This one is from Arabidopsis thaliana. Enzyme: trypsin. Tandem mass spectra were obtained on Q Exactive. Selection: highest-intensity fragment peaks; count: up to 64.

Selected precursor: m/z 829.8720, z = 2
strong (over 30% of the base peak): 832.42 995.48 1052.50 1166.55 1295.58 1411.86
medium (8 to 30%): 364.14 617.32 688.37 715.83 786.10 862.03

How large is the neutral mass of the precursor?
Result 1657.729 Da; calc: (m/z − 1.00728) × 2.

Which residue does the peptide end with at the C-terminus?
Arginine, symbol R.

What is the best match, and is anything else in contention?
1) YAEENGYGSAEEAIR	firm

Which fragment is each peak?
{"y5": 617.32, "y6": 688.37, "y8": 832.42, "y9": 995.48, "y10": 1052.50, "y11": 1166.55, "y12": 1295.58}

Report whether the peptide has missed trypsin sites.
There are none.

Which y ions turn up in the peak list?
y5, y6, y8, y9, y10, y11 and y12.